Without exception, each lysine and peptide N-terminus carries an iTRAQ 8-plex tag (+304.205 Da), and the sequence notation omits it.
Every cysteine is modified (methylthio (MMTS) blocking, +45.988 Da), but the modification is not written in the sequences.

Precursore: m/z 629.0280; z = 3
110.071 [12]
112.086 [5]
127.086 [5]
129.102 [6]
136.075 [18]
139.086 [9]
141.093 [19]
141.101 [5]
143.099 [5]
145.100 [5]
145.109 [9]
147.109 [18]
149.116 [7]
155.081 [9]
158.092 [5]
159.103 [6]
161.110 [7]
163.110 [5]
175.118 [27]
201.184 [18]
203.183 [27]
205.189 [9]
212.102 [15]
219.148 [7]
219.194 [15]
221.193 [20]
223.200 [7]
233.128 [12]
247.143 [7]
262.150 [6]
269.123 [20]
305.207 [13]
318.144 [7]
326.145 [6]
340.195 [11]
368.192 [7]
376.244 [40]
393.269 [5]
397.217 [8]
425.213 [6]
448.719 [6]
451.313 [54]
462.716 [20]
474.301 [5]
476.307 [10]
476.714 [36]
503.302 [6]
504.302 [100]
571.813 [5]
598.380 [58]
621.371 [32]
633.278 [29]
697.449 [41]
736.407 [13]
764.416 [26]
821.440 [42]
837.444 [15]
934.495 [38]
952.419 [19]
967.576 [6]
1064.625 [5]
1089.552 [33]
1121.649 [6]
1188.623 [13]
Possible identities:
* AQPYGPGGGVVFK | very high, 99%
PTMs: only the fixed ones
Molecular formula: C74[13C]14H137N21[15N]2O22
Calculated mass: 1884.0719 Da
Error: -5.2 ppm
Intensity explained: 50%
Backbone bonds with an ion: 9 of 12
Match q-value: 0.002
What each peak is: 451.313 is y1, 598.380 is y2, 697.449 is y3, 967.576 is y7, 1064.625 is y8, 1121.649 is y9, 376.244 is b1, 504.302 is b2, 764.416 is b4, 821.440 is b5, 1089.552 is b9, 1188.623 is b10, 476.307 is a2, 127.086 is int. GP-CO, 155.081 is int. GP, 212.102 is int. GPG, 219.148 is int. VF-CO, 247.143 is int. VF, 269.123 is int. GPGG, 318.144 is int. PYG, 136.075 is imm Y, 305.207 is whole tag

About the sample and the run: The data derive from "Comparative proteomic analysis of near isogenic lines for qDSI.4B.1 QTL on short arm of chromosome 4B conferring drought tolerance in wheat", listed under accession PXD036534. The biological material was derived from Triticum aestivum. Experimental condition: strain: near-isogenic line pair qDSI.4B.1-8; material: flag leaf; time: 7 days after anthesis; fraction: 8. Proteolytic enzyme: trypsin. Data were collected on Q Exactive HF.